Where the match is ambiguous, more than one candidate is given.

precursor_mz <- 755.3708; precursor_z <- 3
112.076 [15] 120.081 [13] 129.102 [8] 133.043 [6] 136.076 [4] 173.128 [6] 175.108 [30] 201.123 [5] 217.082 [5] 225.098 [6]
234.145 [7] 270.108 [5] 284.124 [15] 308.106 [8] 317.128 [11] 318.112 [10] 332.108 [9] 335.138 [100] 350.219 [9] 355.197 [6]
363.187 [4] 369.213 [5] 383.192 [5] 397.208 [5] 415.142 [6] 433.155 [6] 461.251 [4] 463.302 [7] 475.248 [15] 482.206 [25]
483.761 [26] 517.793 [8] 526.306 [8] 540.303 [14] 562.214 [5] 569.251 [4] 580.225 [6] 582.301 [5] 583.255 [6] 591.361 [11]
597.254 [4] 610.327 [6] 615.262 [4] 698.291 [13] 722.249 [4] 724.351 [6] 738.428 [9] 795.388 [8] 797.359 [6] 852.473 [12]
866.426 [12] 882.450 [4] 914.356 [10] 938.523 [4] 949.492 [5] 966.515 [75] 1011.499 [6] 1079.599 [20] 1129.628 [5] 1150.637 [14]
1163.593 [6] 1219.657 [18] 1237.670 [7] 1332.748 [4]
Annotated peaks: nothing assigned
Proposed peptides: no confident match

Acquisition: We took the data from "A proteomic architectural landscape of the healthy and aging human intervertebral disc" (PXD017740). The specimen is from Homo sapiens. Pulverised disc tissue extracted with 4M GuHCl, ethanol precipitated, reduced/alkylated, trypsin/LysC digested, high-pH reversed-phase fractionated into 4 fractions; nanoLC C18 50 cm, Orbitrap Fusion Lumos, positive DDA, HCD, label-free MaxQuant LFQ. Recorded for this sample: material: intervertebral disc; extract: 4M guanidine hydrochloride extract, tryptic peptides; fraction: high pH reversed-phase fraction 2. Enzyme: trypsin. The measurements used Orbitrap Fusion Lumos as the mass spectrometer and HCD for fragmentation.